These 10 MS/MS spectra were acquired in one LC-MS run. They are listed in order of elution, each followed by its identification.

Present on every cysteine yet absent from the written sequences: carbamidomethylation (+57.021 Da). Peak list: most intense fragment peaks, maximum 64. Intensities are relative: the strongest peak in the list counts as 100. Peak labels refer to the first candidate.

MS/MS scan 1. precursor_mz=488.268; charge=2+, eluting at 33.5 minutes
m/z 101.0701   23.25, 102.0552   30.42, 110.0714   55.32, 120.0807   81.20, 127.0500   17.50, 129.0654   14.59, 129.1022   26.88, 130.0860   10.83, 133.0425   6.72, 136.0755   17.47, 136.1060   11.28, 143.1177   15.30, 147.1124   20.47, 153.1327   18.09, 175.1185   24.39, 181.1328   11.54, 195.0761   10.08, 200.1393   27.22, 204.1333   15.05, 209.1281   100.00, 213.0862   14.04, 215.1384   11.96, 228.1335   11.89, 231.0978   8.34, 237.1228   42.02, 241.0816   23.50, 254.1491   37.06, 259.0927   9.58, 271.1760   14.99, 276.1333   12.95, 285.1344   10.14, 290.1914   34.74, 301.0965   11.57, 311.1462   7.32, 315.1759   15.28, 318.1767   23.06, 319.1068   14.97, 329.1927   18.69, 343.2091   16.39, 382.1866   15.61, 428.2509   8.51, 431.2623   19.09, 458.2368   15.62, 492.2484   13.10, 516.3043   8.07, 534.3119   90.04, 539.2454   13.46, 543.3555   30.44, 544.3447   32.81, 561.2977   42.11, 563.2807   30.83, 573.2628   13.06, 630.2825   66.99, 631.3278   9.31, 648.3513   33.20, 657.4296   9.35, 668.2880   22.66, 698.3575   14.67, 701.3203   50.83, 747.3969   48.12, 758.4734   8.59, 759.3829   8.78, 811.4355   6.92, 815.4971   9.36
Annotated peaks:
y1 +K 147.1124
y2 +G 204.1333
y3 +N 318.1767
y4 +I 431.2623
y5 +L 544.3447
y6 +I 657.4296
y7 +T 758.4734
y8 +G 815.4971
b3 +CGT 319.1068
y1-H2O 129.1022
y1-NH3 130.0860
b3-H2O 301.0965
a1 133.0425
Interpretation: CGTILINGK
Confidence: very likely, 90%
Modifications: only the fixed ones; Theoretical neutral mass: 974.5219 Da; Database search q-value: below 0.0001

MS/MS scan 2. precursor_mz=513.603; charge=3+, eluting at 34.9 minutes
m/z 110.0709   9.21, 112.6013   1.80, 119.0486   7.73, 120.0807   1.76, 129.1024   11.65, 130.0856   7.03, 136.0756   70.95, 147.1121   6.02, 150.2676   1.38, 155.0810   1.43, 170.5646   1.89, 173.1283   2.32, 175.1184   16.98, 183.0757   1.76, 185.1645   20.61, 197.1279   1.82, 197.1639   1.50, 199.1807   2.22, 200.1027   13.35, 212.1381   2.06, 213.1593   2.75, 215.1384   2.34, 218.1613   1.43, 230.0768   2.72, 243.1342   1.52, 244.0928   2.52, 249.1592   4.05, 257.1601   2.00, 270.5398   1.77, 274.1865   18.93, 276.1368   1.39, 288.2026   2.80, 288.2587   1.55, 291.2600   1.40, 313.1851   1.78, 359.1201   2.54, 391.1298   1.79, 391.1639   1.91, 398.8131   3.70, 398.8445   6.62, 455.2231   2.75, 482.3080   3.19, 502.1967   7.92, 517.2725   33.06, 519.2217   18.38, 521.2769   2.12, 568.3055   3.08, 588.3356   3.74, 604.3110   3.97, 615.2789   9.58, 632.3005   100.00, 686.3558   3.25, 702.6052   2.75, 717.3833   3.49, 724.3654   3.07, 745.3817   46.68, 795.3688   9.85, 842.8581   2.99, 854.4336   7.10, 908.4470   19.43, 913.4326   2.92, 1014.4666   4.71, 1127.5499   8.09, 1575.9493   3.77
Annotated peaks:
y1 +K 147.1121
y6 588.3356
y7 +E 717.3833
y8 +H 854.4336
y9 +C 1014.4666
y10 +I 1127.5499
b2 +VI 213.1593
y1-H2O 129.1024
y1-NH3 130.0856
a2 185.1645
H immonium 110.0709
Interpretation: VIAQICHESGPSLK
Confidence: very likely, 90%
Modifications: only the fixed ones; Theoretical neutral mass: 1537.7923 Da; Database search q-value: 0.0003
Probably mixed in: KM[Oxidation]DQIYIDNEVR/3 at m/z 513.92, with y1 175.1184, y2 274.1865, b2 276.1368, b3 391.1639, y4 517.2725, b4 519.2217, y5 632.3005, y6 745.3817, b6 795.3688, b7 908.4470

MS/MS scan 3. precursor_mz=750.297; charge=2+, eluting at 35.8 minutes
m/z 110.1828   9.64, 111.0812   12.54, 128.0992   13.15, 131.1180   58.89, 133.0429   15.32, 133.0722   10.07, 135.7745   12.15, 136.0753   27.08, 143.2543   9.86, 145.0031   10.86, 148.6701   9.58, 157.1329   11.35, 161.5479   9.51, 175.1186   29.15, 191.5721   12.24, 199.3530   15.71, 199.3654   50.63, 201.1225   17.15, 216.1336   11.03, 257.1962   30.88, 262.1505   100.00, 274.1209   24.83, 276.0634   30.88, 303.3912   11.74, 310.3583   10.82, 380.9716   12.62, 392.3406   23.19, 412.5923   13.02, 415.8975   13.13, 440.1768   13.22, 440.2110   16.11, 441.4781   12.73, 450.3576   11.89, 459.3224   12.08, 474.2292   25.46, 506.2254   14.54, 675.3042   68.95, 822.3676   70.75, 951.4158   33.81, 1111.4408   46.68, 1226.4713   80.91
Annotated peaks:
y1 +R 175.1186
y2 +S 262.1505
y4 +PD 474.2292
y6 +SN 675.3042
y7 +F 822.3676
y8 +E 951.4158
y9 +C 1111.4408
y10 +D 1226.4713
b2 +LC 274.1209
internal CD 276.0634
C(cam) immonium 133.0429
Interpretation: LCDCEFSNPDSR
Confidence: near certain, 99%
Modifications: only the fixed ones; Theoretical neutral mass: 1498.5817 Da; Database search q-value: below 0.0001

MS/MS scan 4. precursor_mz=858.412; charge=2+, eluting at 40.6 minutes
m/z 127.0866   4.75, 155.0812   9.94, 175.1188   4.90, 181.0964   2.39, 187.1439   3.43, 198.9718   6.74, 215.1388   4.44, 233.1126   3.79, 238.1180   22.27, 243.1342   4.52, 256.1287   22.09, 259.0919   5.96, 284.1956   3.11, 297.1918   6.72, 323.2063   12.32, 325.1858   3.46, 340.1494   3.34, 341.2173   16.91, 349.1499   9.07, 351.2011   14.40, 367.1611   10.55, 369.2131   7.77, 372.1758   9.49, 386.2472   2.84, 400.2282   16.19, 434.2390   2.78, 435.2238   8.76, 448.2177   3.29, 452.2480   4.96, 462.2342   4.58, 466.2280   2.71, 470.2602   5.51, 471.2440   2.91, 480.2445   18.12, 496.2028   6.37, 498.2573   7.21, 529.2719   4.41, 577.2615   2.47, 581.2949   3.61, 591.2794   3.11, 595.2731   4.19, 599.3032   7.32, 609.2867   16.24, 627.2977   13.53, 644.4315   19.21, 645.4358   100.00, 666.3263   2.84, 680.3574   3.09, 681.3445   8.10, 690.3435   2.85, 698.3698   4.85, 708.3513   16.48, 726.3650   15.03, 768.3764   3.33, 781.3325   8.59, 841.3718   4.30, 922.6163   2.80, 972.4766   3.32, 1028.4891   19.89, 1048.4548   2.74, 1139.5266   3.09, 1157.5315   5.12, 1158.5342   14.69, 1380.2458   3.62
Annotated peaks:
y1 +R 175.1188
y3 +PQ 400.2282
y4 +E 529.2719
y5 +H 666.3263
y9 1028.4891
y10 +E 1157.5315
y10-H2O 1139.5266
y11-NH3²⁺ 627.2977
Interpretation: AYGPGLEGGFTHEPQR
Confidence: very likely, 90%
Modifications: none; Theoretical neutral mass: 1714.8063 Da; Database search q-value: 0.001

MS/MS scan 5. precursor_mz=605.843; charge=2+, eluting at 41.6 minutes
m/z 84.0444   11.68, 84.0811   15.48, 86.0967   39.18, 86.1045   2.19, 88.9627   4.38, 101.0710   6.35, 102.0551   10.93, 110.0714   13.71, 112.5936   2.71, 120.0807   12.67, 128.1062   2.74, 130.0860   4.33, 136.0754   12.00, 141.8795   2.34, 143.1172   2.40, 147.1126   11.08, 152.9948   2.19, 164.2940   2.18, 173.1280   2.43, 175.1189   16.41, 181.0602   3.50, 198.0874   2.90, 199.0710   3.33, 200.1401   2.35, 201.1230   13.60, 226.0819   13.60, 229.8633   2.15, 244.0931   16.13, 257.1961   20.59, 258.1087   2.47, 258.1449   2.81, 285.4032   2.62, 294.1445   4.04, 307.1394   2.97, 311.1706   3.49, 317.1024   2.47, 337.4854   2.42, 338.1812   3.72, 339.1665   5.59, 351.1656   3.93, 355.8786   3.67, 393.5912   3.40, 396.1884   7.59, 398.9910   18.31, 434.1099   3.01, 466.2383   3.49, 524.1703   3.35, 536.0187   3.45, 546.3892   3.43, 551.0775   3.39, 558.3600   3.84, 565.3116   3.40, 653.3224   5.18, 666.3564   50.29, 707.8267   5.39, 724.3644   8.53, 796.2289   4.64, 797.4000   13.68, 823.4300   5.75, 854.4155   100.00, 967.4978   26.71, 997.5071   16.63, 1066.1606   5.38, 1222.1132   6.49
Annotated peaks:
y1 +K 147.1126
y5 558.3600
b6 653.3224
b7 +A 724.3644
b8 +V 823.4300
y1-NH3 130.0860
y2-NH3 258.1449
a2 201.1230
Q-NH3 immonium 84.0444
K-NH3 immonium 84.0811
L/I immonium 86.0967
Q immonium 101.0710
H immonium 110.0714
Interpretation: DLSSHLAVIQK
Confidence: very likely, 90%
Modifications: none; Theoretical neutral mass: 1209.6717 Da; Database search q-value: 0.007
Probably mixed in: ENLGMTVQYR/2 at m/z 605.80, with y1 175.1189, b2 244.0931, y2 338.1812, y3 466.2383, y4 565.3116, y5 666.3564, y6 797.4000, y7 854.4155, y8 967.4978

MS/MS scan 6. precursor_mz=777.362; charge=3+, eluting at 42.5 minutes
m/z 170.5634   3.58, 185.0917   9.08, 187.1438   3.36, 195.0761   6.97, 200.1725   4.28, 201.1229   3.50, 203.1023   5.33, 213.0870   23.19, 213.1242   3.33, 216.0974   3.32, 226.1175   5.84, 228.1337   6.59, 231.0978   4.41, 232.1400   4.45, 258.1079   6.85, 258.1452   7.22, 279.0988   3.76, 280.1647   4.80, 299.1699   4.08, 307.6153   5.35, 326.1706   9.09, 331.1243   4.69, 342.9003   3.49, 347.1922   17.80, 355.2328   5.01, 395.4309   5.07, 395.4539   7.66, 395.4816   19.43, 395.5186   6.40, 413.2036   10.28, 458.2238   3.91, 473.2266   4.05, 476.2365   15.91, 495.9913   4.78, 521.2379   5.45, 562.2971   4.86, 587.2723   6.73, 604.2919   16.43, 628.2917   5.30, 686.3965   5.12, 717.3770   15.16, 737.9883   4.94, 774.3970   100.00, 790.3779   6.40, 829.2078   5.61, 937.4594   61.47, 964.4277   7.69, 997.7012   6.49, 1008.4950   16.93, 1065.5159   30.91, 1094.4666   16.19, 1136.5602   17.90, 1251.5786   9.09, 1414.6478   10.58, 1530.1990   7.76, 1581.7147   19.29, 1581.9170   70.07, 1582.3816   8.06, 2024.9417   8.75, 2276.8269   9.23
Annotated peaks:
y3 +AEK 347.1922
y4 +E 476.2365
y5 +Q 604.2919
y6 +L 717.3770
y7 +G 774.3970
y8 +Y 937.4594
y9 +A 1008.4950
y10 +G 1065.5159
y11 +A 1136.5602
y12 +D 1251.5786
y13 +Y 1414.6478
b2 +ET 231.0978
y2-H2O 258.1452
y4-H2O 458.2238
y5-NH3 587.2723
b2-H2O 213.0870
b3-H2O 326.1706
b4-H2O 413.2036
a2 203.1023
internal LS 201.1229
internal SQ 216.0974
internal QE 258.1079
internal YD 279.0988
internal GLQ 299.1699
internal SQD 331.1243
internal DNKY 521.2379
Interpretation: ETLSQDNKYDAGAYGLQEAEK
Confidence: near certain, 99%
Modifications: none; Theoretical neutral mass: 2329.0710 Da; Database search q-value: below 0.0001

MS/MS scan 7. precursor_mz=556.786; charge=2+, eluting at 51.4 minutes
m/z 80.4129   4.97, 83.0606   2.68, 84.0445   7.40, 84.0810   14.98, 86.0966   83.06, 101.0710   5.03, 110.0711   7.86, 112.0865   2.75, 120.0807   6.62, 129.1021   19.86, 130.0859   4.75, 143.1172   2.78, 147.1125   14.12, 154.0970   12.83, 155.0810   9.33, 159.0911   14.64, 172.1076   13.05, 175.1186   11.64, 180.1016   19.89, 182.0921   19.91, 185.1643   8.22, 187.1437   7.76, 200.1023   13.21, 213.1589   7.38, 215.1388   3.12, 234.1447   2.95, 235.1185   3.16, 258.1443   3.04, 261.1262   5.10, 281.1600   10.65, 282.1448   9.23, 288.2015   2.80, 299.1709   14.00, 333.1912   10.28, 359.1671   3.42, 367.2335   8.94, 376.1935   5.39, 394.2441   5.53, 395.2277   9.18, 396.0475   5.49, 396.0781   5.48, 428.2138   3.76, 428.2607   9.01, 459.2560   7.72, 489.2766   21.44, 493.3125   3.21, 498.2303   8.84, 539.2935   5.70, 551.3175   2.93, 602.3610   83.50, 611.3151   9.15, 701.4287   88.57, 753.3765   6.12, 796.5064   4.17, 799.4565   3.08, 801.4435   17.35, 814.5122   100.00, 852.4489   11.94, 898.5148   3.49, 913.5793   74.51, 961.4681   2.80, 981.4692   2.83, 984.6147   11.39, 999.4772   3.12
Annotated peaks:
y1 +K 147.1125
y2 +S 234.1447
y5 +FGL 551.3175
y7 +SD 753.3765
y8 +V 852.4489
y9 +M[Oxidation] 999.4772
b2 +IM[Oxidation] 261.1262
y1-H2O 129.1021
y1-NH3 130.0859
y9-H2O 981.4692
K-NH3 immonium 84.0810
L/I immonium 86.0966
F immonium 120.0807
Interpretation: IM[Oxidation]VSDFGLSK
Confidence: near certain, 99%
Modifications: oxidation on M2; Theoretical neutral mass: 1111.5583 Da; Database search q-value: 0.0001
Probably mixed in: QAVLVLINSR/2 at m/z 556.84, with y1 175.1186, b2 200.1023, b3 299.1709, y3 376.1935, y4 489.2766, y5 602.3610, y6 701.4287, y7 814.5122, y8 913.5793, y9 984.6147

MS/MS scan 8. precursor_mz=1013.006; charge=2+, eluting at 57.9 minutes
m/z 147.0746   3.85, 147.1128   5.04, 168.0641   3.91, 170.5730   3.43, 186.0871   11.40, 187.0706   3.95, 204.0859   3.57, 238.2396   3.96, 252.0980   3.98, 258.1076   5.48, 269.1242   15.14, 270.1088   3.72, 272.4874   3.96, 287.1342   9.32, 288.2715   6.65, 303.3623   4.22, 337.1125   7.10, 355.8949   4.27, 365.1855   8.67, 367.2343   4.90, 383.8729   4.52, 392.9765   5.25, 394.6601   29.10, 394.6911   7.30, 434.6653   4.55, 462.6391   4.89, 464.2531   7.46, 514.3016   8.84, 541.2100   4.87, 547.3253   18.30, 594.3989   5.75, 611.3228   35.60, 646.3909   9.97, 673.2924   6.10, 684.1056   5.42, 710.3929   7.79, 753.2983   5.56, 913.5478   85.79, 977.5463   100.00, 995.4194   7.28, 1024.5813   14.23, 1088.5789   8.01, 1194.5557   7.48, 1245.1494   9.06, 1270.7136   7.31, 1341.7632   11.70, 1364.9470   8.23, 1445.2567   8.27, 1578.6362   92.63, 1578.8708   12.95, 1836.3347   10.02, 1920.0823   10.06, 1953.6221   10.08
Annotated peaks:
y1 +K 147.1128
y3 +M[Oxidation]A 365.1855
y4 +V 464.2531
y5 +F 611.3228
y6 +V 710.3929
y9 +PGL 977.5463
b2 +GQ 186.0871
b3 +T 287.1342
y5-CH4SO 547.3253
y6-CH4SO 646.3909
y9-CH4SO 913.5478
y10-NH3 1088.5789
y12-CH4SO 1270.7136
b3-H2O 269.1242
b3-NH3 270.1088
b7-H2O 673.2924
internal GEA 258.1076
internal PGLV 367.2343
internal PGLVF 514.3016
Interpretation: GQTFGEATQQPGLVFVM[Oxidation]AK
Confidence: very likely, 90%
Modifications: oxidation on M17; Theoretical neutral mass: 2024.0037 Da; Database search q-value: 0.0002

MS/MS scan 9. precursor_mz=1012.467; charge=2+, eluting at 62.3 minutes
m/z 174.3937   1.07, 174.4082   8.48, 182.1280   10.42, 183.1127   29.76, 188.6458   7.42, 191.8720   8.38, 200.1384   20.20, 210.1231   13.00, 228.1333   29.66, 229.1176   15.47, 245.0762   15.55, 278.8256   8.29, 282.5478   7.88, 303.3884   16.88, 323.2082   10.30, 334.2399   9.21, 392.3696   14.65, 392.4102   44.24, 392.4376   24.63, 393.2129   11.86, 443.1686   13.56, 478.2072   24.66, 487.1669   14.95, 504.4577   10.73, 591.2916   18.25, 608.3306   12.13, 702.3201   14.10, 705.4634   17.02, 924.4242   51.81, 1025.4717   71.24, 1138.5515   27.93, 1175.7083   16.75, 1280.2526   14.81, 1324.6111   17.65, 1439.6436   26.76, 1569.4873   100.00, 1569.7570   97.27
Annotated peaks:
y4 478.2072
y5 +L 591.2916
y8 +GFE 924.4242
y9 +T 1025.4717
y10 +L 1138.5515
y12 +GE 1324.6111
y13 +D 1439.6436
b2 +QV 228.1333
y6-H2O 702.3201
b2-H2O 210.1231
b3-H2O 323.2082
a2 200.1384
Interpretation: QVLDEDGELTGFELCGNK
Confidence: very likely, 90%
Modifications: only the fixed ones; Theoretical neutral mass: 2022.9204 Da; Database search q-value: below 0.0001

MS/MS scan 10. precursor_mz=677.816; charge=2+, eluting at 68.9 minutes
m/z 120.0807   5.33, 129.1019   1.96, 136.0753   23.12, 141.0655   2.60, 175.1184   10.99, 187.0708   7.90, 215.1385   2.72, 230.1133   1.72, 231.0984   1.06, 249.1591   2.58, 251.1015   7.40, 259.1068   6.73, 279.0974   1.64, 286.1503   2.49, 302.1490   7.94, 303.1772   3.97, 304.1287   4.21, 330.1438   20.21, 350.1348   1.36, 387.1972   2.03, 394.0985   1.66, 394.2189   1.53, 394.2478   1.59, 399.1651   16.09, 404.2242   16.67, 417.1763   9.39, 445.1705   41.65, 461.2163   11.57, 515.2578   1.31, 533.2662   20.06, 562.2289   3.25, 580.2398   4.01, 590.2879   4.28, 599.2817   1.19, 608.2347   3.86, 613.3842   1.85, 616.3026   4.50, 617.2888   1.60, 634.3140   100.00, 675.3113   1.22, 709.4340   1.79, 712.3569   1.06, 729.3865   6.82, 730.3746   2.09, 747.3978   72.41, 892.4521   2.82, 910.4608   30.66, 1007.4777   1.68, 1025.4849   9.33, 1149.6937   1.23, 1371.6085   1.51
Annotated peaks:
y1 +R 175.1184
y2 +Q 303.1772
y3 +T 404.2242
y4 +E 533.2662
y5 +T 634.3140
y6 +L 747.3978
y7 +Y 910.4608
y8 +D 1025.4849
b2 +[Gln->pyro-Glu]-QF 259.1068
b3 +A 330.1438
b4 +D 445.1705
b5 +Y 608.2347
y2-NH3 286.1503
y3-NH3 387.1972
y4-H2O 515.2578
y5-H2O 616.3026
y5-NH3 617.2888
y6-H2O 729.3865
y6-NH3 730.3746
y7-H2O 892.4521
y8-H2O 1007.4777
a3 302.1490
a4 417.1763
a5 580.2398
internal AD 187.0708
internal LT 215.1385
internal TQ 230.1133
internal TE 231.0984
internal DY-CO 251.1015
internal DY 279.0974
internal ADY 350.1348
F immonium 120.0807
Y immonium 136.0753
Interpretation: [Gln->pyro-Glu]-QFADYLTETQR
Confidence: near certain, 99%
Modifications: cyclisation to pyroglutamate on the N-terminus; Theoretical neutral mass: 1353.6201 Da; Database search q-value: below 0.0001

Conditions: Species of origin: Schistosoma mansoni. Dissected worm fragments were sonicated, denatured with RapiGest, reduced, alkylated and trypsin-digested; 700 ng of peptides per run were separated over a 90 min gradient on a Q Exactive HF in positive mode with Top16 DDA. The sample: material: esophageal fragment of adult worm; time: adult, 45 days after mouse infection. Digestion enzyme: trypsin. Tandem mass spectra were obtained on Q Exactive HF.